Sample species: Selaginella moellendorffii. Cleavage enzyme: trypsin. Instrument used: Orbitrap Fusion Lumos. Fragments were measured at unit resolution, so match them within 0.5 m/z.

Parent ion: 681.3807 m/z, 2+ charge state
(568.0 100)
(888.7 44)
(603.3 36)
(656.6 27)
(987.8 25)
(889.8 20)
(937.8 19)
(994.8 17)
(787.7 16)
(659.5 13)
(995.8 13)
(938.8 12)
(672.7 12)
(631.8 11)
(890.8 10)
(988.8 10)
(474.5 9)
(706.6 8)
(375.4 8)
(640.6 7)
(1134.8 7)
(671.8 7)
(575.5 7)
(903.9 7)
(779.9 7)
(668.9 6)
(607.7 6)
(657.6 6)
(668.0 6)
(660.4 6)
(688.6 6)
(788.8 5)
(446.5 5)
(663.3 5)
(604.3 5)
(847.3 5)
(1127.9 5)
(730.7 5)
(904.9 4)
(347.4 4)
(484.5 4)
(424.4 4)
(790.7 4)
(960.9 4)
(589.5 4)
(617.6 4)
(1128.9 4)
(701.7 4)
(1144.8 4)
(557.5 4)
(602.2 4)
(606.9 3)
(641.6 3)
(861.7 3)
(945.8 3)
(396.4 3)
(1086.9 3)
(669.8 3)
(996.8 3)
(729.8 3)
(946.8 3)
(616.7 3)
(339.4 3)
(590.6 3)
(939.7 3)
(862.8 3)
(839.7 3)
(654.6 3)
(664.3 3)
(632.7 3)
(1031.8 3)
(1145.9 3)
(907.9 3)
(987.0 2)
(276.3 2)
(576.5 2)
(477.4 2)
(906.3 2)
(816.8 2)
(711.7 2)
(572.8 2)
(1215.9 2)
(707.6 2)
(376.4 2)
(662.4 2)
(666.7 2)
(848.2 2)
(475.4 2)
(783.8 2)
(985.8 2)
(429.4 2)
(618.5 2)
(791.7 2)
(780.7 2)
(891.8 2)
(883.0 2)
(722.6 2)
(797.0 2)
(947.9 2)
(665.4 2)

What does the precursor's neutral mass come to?
1360.747 Da, i.e. (m/z − 1.00728) × 2.

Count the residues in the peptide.
13 amino acid residues.

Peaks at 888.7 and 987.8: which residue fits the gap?
With a residue mass of 99.1, valine (V) matches the gap of 99.1.

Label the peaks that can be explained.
[(656.6, "y6"), (787.7, "y7 +M"), (888.7, "y8 +T"), (987.8, "y9 +V"), (1086.9, "y10 +V"), (276.3, "b3 +AGF"), (375.4, "b4 +V"), (474.5, "b5 +V"), (575.5, "b6 +T"), (706.6, "b7 +M"), (1031.8, "b10 +PDL"), (1144.8, "b11 +I"), (557.5, "b6-H2O"), (688.6, "b7-H2O"), (347.4, "a4"), (446.5, "a5"), (672.7, "precursor-H2O 2+"), (376.4, "b4 isotope"), (475.4, "b5 isotope"), (576.5, "b6 isotope"), (657.6, "y6 isotope"), (707.6, "b7 isotope"), (788.8, "y7 isotope"), (889.8, "y8 isotope"), (988.8, "y9 isotope"), (1145.9, "b11 isotope")]

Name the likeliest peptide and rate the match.
AGFVVTMPDLIAK 0.99